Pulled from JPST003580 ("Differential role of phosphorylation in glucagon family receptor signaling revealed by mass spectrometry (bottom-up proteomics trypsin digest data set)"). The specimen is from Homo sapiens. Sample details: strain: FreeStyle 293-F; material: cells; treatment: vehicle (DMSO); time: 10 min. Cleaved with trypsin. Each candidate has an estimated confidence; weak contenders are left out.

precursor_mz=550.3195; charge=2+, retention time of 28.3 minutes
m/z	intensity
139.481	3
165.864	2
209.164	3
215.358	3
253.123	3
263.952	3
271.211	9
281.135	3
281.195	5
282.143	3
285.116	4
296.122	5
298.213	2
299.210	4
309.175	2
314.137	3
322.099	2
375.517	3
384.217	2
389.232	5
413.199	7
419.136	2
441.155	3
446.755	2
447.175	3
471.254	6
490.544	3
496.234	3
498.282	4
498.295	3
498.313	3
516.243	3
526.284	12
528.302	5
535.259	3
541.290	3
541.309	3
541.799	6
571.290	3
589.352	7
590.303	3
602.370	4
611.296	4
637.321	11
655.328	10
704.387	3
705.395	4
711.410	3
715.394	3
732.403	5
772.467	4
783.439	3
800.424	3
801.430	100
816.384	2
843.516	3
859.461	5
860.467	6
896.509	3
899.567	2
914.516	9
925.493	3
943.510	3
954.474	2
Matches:
  [+57.0215]-KIPDTVLEK [0.85]
  something else [0.15]
Mods: carbamidomethylation on the N-terminus | Elemental formula: C49H86N12O16 | Precursor error: -3.7 ppm | Cleavages seen: 5 of 8 | Protein match: DNA-dependent protein kinase catalytic subunit (PRKDC, P78527) | Protein's organism: Homo sapiens | Residues the ladder does not order: T5-V6, L7-K9
Fragment assignments:
| m/z | ion |
|---|---|
| 801.430 | y(7)+ |
| 526.284 | int PDTVL |
| 655.328 | int PDTVLE |
| 914.516 | y(8)+ |
| 271.211 | a(2)+ |
| 413.199 | int PDTV |
| 589.352 | y(5)+ |
| 541.799 | precursor-NH3++ |
| 281.195 | b(2)-H2O+ |
| 389.232 | y(3)+ |
| 299.210 | b(2)+ |
| 711.410 | b(6)+ |
| 896.509 | y(8)-H2O+ |
| 704.387 | y(6)+ |
| 783.439 | y(7)-H2O+ |
| 541.309 | precursor-H2O++ |